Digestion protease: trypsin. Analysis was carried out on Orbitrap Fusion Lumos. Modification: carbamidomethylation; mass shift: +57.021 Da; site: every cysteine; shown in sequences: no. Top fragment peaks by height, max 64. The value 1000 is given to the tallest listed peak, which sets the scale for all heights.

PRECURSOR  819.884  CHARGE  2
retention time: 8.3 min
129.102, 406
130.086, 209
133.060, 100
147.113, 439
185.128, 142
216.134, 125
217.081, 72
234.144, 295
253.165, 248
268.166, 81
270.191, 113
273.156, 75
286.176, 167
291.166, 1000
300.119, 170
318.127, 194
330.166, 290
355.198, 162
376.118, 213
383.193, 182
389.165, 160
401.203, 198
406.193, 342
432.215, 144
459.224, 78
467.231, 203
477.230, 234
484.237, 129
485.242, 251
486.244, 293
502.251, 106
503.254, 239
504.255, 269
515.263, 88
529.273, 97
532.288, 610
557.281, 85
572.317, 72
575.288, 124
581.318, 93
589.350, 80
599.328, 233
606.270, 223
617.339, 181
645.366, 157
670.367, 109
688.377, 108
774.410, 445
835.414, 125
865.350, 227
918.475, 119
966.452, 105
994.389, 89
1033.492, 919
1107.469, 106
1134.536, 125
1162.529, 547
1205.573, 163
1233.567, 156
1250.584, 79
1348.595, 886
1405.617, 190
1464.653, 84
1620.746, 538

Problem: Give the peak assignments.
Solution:
mz,ion
129.10,y1-H2O
130.09,y1-NH3
147.11,y1
216.13,y2-H2O
234.14,y2
253.17,b2-NH3
270.19,b2
273.16,y3-H2O
291.17,y3
389.17,y4-NH3
406.19,y4
459.22,y5-H2O
477.23,y5
515.26,b4-NH3
532.29,b4
606.27,y6
645.37,b5
774.41,b6
865.35,y9
918.48,b8
994.39,y10
1033.49,b9
1107.47,y11
1134.54,a10
1162.53,b10
1205.57,a11
1233.57,b11
1348.60,b12
1405.62,b13

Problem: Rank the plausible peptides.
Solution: LRFDIEGSDEADGSK
Confidence: 99%

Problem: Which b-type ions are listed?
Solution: b2, b4, b5, b6, b8, b9, b10, b11, b12 and b13.

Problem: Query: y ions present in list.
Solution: y1, y2, y3, y4, y5, y6, y9, y10 and y11.

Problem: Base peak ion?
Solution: mz=291.166; ion=y3; description=the last 3 residues (GSK), charge 1+

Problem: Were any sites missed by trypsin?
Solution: Number missed: 1, directly after R2.